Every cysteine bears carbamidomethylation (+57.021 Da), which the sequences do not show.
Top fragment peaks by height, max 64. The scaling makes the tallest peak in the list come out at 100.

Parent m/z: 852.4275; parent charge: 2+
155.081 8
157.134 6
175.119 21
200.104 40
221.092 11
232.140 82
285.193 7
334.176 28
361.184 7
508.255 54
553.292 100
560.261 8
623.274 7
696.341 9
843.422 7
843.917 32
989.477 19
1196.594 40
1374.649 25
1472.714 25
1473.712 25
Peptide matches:
1. GAALGNDVNLRDFEGR	firm
Modifications: none | Chemical formula: C71H114N24O25 | Monoisotopic mass: 1702.8387 Da | Precursor mass error: +1.0 ppm | Bonds covered: 8 of 15 | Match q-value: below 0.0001 | Source protein: Fumarylacetoacetate hydrolase family protein (xylX, A0A0H3C4T2) | Species: Caulobacter vibrioides | Precursor neutral mass: 1702.840 Da
Ion assignments:
175.119  y1
200.104  b3
232.140  y2
361.184  y3
508.255  y4
553.292  y9^2+
623.274  y5
696.341  y12^2+
843.422  p-H2O^2+
843.917  p-NH3^2+
989.477  y8-NH3
1196.594  b12
1374.649  y12-NH3
1472.714  b14
1473.712  b14 13C

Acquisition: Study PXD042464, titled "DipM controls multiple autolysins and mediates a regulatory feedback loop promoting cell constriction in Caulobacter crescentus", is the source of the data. The origin of the sample is Caulobacter vibrioides. Recorded for this sample: strain: NA1000 derivative; material: cells; extract: anti-FLAG co-immunoprecipitation after formaldehyde crosslinking. The protease used was trypsin. The measurements used Q Exactive Plus as the mass spectrometer and HCD for fragmentation.